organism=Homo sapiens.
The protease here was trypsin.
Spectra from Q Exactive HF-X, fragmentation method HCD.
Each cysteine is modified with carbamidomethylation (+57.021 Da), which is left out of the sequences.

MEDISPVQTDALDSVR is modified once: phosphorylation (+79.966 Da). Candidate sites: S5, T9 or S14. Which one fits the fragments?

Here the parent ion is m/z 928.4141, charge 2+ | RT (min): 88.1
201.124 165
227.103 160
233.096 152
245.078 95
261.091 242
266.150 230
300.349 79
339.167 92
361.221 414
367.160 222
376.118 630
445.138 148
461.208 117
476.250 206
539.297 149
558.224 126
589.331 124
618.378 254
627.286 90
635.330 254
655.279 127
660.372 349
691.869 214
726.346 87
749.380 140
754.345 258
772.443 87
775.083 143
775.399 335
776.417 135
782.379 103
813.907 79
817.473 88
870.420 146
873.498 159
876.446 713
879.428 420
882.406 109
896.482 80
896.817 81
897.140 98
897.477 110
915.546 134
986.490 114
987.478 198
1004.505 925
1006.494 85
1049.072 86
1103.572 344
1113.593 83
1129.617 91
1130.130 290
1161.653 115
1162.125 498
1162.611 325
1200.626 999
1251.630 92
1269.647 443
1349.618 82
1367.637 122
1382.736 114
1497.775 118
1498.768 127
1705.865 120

The modification must be on S5, not on T9, to fit y8 at 876.446, y9 at 1004.505 and y11 at 1200.626. ion(s): y8 at 876.446, y9 at 1004.505 and y11 at 1200.626 | fits: S5 | does not fit: S14. Answer: S5 (MEDIS[+79.9663]PVQTDALDSVR).

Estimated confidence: 0.99
Identified fragments: {"y11": 1200.626, "y9": 1004.505, "y8": 876.446, "b3": 376.118, "y12-H3PO4": 1269.647, "prec-H3PO4++": 879.428, "y3": 361.221, "y6": 660.372, "y10": 1103.572, "y7": 775.399, "b7-H3PO4": 754.345, "y12-H3PO4++": 635.330, "b2": 261.091, "y13-H3PO4++": 691.869, "y4": 476.250, "y9-NH3": 987.478, "a2": 233.096, "y14-H3PO4++": 749.380, "b6-H3PO4": 655.279, "b5-H3PO4": 558.224, "y5": 589.331, "y12": 1367.637, "y13-H3PO4": 1382.736, "y9-H2O": 986.490, "b8-H3PO4": 882.406, "int ED": 245.078, "y12-H2O": 1349.618, "y15-H3PO4++": 813.907}